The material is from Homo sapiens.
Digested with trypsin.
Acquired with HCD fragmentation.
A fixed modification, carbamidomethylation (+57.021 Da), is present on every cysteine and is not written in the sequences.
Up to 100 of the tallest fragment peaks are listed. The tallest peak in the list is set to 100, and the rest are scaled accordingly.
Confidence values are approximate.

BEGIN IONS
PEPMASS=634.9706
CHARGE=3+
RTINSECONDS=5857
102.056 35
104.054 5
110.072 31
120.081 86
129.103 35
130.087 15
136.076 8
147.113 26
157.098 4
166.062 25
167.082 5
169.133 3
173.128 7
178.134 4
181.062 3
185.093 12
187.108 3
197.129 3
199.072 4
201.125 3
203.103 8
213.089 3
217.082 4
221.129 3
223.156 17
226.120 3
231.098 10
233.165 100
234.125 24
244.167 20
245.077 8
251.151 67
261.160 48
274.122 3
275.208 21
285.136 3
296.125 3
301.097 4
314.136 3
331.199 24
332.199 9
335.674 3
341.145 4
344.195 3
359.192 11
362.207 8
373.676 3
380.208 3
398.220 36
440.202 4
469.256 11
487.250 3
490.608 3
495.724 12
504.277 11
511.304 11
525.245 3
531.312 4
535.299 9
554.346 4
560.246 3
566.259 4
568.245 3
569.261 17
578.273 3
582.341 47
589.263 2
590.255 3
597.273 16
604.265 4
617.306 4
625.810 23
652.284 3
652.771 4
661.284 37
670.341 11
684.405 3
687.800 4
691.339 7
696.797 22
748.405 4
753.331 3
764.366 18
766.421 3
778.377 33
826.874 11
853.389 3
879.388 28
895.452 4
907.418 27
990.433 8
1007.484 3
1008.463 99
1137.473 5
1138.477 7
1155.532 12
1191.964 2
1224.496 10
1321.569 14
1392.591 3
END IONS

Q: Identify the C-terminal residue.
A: Lysine (K).

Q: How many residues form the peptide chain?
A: 16 residues in total.

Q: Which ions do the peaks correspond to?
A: Imm-E = 102.056; Imm-M = 104.054; Imm-H = 110.072; Imm-F = 120.081; y1-H2O+ = 129.103; y1-NH3+ = 130.087; y1+ = 147.113; internal PS-CO = 157.098; internal PS-H2O = 167.082; internal PS = 185.093; y3-NH3++ = 187.108; internal SE-H2O = 199.072; internal SE = 217.082; a2+ = 223.156; internal FL-CO = 233.165; internal ED = 245.077; b2+ = 251.151; internal FL = 261.160; y2+ = 275.208; internal HF = 285.136; internal PSE-H2O = 296.125; internal PSE = 314.136; b6-H2O++ = 331.199; internal FLA = 332.199; y6-H2O++ = 373.676; b3-H2O+ = 380.208; b3+ = 398.220; y7++ = 440.202; internal HFLA = 469.256; y4-NH3+ = 487.250; y4+ = 504.277; b4+ = 511.304; a5+ = 554.346; y9-H2O++ = 560.246; b5+ = 582.341; y15+++ = 597.273; y5-H2O+ = 617.306; y11-H2O++ = 652.284; y11-NH3++ = 652.771; y11++ = 661.284; y12-H2O++ = 687.800; y12++ = 696.797; b7-H2O+ = 748.405; y13++ = 753.331; y6+ = 764.366; b7+ = 766.421; y14++ = 826.874; y7+ = 879.388; b8+ = 895.452; y8-H2O+ = 990.433; y9+ = 1137.473; y10+ = 1224.496; y11+ = 1321.569; y12+ = 1392.591

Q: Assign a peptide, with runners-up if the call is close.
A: LHFLAPSEEDEMNDKK
Conf.: confident, 99%